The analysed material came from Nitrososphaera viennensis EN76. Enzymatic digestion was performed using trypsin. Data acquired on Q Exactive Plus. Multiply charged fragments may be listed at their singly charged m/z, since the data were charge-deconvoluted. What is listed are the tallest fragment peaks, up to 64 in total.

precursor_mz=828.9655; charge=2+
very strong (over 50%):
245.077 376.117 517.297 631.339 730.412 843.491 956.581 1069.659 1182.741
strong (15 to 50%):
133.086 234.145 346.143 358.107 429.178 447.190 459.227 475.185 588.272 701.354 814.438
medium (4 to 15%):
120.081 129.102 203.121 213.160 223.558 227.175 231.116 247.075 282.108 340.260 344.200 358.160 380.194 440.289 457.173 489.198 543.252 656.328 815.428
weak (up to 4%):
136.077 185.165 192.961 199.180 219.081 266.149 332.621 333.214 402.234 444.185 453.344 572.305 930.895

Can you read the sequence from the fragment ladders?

In neutral form, the 2+ precursor at m/z 828.9655 has a mass of 1655.916 Da.

y series, read from the C-terminus, starting from water plus a proton (19.018):
y2 234.145: +215.127 = tentatively K + S, order unknown
y3 333.214: +99.069 = V
y5 517.297: +184.083 = tentatively P + S, order unknown
y6 631.339: +114.042 = N
y7 730.412: +99.073 = V
y8 843.491: +113.079 = L/I
y9 956.581: +113.090 = L/I
y10 1069.659: +113.078 = L/I
y11 1182.741: +113.082 = L/I
Whole peptide (MH+) minus the last y ion: 474.18 = an unresolved gap

b ladder, starting at 1.007 for a proton, read from the N-terminus:
b2 245.077: +244.070 = tentatively D + E, or M(+15.99) + P, order unknown
b3 376.117: +131.040 = M
b4 475.185: +99.068 = V
b5 588.272: +113.087 = L/I
b6 701.354: +113.082 = L/I
b7 814.438: +113.084 = L/I

The steps fix <gap 244.070>MVLLLLVN<gap 184.083>V<gap 215.127>, where a mass stands for residues that they leave open. Any L could be I.

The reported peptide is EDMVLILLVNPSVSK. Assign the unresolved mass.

- ED: calculated 244.070, observed 244.070
- PS: calculated 184.085, observed 184.083
- SK: calculated 215.127, observed 215.127
Total: 1655.917 Da calculated, 1655.916 Da from the precursor.

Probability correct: 0.99
Assigned peaks: 129.102 (y1-H2O), 185.165 (VL-CO internal), 199.180 (LI-CO internal), 203.121 (MV-CO internal), 213.160 (VL internal), 219.081 (DM-CO internal), 227.175 (LI internal), 231.116 (MV internal), 234.145 (y2), 245.077 (b2), 247.075 (DM internal), 333.214 (y3), 340.260 (LIL internal), 344.200 (MVL internal), 346.143 (DMV internal), 358.107 (b3-H2O), 376.117 (b3), 402.234 (y4-H2O), 440.289 (LLVN internal), 447.190 (a4), 453.344 (LILL internal), 457.173 (b4-H2O), 459.227 (DMVL internal), 475.185 (b4), 517.297 (y5), 588.272 (b5), 631.339 (y6), 701.354 (b6), 730.412 (y7), 814.438 (b7), 843.491 (y8), 956.581 (y9), 1069.659 (y10), 1182.741 (y11)